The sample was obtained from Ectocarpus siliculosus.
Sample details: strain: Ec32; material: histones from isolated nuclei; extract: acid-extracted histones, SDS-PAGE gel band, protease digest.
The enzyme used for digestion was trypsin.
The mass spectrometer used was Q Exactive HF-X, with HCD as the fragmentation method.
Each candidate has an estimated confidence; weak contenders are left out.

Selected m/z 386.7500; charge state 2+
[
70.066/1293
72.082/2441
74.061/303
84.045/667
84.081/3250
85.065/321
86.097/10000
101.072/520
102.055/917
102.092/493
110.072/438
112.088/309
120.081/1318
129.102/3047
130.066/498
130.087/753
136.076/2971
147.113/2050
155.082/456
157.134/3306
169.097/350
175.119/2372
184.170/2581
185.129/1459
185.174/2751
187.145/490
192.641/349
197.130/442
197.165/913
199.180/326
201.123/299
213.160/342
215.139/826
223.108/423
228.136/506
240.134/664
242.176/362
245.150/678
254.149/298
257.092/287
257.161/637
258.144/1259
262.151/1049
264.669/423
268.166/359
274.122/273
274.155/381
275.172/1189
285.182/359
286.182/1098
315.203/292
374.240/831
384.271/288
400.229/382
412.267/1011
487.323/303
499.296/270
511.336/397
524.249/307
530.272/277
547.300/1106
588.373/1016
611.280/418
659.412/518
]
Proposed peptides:
* LATLVQK: very high
PTMs: none; Chemical formula: C35H65N9O10; Precursor error: +0.0 ppm; Share of listed intensity explained: 51%; Backbone bonds with an ion: 6 of 6; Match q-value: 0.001; Source protein: Alanine--tRNA ligase (ALARS, D7FPP9); Taxon: Ectocarpus siliculosus; Neutral mass: 771.485 Da
Ion assignments:
72.082,immonium V
74.061,immonium T
84.045,immonium Q-17
84.081,immonium K-17
86.097,immonium L/I
101.072,immonium Q
129.102,y1-18
130.087,y1-17
147.113,y1
157.134,a2
185.129,b2
257.161,y2-18
258.144,y2-17
268.166,b3-18
275.172,y2
374.240,y3
487.323,y4
588.373,y5
659.412,y6